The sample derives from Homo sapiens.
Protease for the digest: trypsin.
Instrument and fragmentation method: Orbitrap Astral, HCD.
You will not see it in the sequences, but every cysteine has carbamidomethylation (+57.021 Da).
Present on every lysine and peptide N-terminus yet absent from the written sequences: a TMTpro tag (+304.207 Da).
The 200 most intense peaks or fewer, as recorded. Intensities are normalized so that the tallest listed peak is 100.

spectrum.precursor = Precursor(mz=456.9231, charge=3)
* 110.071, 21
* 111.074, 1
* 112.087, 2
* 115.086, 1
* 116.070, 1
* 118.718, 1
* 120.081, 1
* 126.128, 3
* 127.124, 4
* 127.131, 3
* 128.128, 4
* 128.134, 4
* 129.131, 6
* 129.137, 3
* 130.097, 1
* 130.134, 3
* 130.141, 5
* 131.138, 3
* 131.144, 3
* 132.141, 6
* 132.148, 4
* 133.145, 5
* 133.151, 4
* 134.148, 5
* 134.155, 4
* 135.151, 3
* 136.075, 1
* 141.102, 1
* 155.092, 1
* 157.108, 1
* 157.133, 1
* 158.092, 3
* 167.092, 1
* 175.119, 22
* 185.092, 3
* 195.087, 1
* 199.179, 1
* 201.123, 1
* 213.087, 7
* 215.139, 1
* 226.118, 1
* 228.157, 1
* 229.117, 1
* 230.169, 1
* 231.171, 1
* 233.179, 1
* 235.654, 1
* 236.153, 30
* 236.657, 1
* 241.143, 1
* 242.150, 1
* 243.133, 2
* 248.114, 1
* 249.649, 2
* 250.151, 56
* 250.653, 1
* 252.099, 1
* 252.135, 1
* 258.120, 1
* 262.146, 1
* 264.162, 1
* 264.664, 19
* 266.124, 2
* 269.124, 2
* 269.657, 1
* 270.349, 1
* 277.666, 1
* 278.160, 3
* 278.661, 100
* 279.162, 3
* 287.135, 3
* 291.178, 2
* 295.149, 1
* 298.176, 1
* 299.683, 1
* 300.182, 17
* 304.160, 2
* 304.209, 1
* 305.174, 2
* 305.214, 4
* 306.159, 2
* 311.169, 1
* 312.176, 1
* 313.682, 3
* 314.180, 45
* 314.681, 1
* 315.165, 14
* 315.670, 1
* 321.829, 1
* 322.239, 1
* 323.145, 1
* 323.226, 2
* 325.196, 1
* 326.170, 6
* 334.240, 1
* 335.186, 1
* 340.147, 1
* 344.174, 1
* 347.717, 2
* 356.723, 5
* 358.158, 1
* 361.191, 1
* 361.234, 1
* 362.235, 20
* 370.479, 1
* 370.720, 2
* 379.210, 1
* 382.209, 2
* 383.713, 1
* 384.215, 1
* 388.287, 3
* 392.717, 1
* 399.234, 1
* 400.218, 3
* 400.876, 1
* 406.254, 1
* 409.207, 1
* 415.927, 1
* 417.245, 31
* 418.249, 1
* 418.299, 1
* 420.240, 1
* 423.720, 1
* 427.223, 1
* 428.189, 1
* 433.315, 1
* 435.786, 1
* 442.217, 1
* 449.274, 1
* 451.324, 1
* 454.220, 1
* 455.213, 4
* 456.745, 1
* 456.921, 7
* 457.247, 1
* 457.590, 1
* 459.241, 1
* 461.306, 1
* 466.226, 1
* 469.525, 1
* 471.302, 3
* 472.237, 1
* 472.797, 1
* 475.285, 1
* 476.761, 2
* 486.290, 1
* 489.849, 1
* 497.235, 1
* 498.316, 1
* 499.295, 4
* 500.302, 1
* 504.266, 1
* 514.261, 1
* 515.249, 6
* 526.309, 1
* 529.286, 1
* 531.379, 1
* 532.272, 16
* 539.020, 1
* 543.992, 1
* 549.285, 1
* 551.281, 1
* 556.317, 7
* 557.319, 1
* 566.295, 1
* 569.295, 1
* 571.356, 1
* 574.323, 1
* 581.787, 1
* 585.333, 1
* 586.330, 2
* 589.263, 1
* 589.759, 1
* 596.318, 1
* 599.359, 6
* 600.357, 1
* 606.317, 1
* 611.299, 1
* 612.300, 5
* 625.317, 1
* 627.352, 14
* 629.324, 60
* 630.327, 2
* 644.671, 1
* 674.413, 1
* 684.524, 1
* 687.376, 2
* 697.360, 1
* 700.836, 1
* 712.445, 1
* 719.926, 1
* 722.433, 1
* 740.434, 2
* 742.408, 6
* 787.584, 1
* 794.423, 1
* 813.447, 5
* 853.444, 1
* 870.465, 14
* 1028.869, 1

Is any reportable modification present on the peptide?
None to report.

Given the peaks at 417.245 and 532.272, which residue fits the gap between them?
The interval measures 115.027 and matches aspartate (D), residue mass 115.027.

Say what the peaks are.
175.119 is y_1, 304.160 is y_2, 417.245 is y_3, 532.272 is y_4, 629.324 is y_5, 315.165 is y_5^2+, 742.408 is y_6, 813.447 is y_7, 870.465 is y_8, 504.266 is y_9^2+, 362.235 is b_1, 499.295 is b_2, 250.151 is b_2^2+, 556.317 is b_3, 278.661 is b_3^2+, 627.352 is b_4, 314.180 is b_4^2+, 740.434 is b_5, 370.720 is b_5^2+, 476.761 is b_7^2+, 157.108 is y_1-H2O, 158.092 is y_1-NH3, 287.135 is y_2-NH3, 399.234 is y_3-H2O, 400.218 is y_3-NH3, 514.261 is y_4-H2O, 515.249 is y_4-NH3, 612.300 is y_5-NH3, 306.159 is y_5-H2O^2+, 853.444 is y_8-NH3, 427.223 is y_8-NH3^2+, 241.143 is b_2-H2O^2+, 269.657 is b_3-H2O^2+, 305.174 is b_4-H2O^2+, 334.240 is a_1, 471.302 is a_2, 599.359 is a_4, 712.445 is a_5, 456.921 is prec^3+, 167.092 is internal-HG-CO, 185.092 is internal-PD-CO, 195.087 is internal-HG, 201.123 is internal-DL-CO, 213.087 is internal-PD, 215.139 is internal-LE-CO, 229.117 is internal-DL, 242.150 is internal-GAL, 243.133 is internal-LE, 266.124 is internal-HGA, 326.170 is internal-LPD, 340.147 is internal-DLE-H2O, 358.158 is internal-DLE, 379.210 is internal-HGAL, 455.213 is internal-PDLE, 110.071 is imm. H, 112.087 is imm. R-NH3, 305.214 is tag ion, 126.128 is reporter, 127.124 is reporter, 127.131 is reporter, 128.128 is reporter, 128.134 is reporter, 129.131 is reporter, 129.137 is reporter, 130.134 is reporter, 130.141 is reporter, 131.138 is reporter, 131.144 is reporter, 132.141 is reporter, 132.148 is reporter, 133.145 is reporter, 133.151 is reporter, 134.148 is reporter, 134.155 is reporter, 135.151 is reporter, 111.074 is imm. H iso1, 250.653 is b_2^2+ iso1, 279.162 is b_3^2+ iso1, 314.681 is b_4^2+ iso1, 315.670 is y_5^2+ iso1, 418.249 is y_3 iso1, 500.302 is b_2 iso1, 557.319 is b_3 iso1, 600.357 is a_4 iso1, 630.327 is y_5 iso1

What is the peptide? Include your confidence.
GHGALPDLER - 0.99

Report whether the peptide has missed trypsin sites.
None present.